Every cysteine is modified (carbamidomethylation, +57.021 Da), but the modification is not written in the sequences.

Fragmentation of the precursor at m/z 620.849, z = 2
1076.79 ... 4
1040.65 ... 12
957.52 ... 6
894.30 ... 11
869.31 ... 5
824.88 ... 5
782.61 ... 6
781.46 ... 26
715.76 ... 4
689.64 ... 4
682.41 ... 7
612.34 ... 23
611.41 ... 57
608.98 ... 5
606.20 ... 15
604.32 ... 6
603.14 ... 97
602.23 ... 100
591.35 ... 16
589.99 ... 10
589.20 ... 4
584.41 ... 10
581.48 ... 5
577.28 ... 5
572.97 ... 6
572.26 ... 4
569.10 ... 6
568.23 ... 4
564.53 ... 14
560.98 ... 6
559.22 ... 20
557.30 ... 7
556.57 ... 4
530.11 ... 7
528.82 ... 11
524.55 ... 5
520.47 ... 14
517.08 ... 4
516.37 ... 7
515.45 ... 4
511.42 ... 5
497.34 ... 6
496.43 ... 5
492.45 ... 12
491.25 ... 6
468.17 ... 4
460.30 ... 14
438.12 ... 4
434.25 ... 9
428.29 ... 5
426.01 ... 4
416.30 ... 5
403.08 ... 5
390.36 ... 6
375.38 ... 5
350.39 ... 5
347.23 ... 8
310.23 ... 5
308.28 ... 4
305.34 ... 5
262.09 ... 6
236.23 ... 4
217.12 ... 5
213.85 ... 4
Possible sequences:
  P(+15.99)EVQVLVLDGR	0.95
Monoisotopic mass: 1239.6823 Da
Explained intensity: 21%
Cleavages seen: 4 of 10
Marked peaks:
347.23: y3
460.30: y4
559.22: y5
564.53: y10^2
682.41: b6
781.46: b7
611.41: precursor-H2O^2
782.61: b7 13C

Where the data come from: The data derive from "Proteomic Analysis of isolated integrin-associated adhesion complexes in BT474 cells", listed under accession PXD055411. Derived from Homo sapiens. Sample conditions: strain: BT474; material: isolated integrin-associated adhesion complexes. The experiment used LTQ FT as its mass spectrometer. Low-resolution MS/MS; allow 0.5 m/z on fragment masses.